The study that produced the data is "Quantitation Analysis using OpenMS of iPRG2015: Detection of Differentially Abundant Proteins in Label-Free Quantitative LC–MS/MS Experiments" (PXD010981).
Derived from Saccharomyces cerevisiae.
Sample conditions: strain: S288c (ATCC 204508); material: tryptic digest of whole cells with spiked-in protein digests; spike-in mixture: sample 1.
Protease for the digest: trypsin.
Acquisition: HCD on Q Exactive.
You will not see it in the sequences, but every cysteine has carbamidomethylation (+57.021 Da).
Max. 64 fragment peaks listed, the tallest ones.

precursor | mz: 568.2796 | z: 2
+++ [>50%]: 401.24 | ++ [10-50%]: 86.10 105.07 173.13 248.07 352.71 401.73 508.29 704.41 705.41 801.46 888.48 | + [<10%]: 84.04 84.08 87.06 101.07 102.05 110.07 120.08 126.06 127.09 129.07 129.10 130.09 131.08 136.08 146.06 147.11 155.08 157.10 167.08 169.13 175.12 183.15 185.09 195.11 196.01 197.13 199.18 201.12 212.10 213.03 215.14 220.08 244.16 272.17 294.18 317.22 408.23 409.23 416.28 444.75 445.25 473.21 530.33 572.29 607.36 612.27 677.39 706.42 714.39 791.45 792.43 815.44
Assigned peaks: imm. K-NH3 at 84.08, imm. L/I at 86.10, imm. N at 87.06, imm. F at 120.08, y1-H2O+ at 129.10, y1-NH3+ at 130.09, y1+ at 147.11, a2+ at 220.08, b2+ at 248.07, y3+ at 317.22, y4+ at 416.28, y8++ at 444.75, y5+ at 530.33, y6+ at 677.39, y7+ at 791.45
Best hit: SCPNFNVGIK
How sure: 0.99
Runners-up: none
PTMs: only the fixed ones
Formula: C49H78N14O15S
Mass error: -4.0 ppm
Matched intensity: 17%
Bonds covered: 7 of 9
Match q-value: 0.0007
Species: Saccharomyces cerevisiae
Precursor neutral mass: 1134.545 Da
Residues the ladder does not order: S1-C2, G8-I9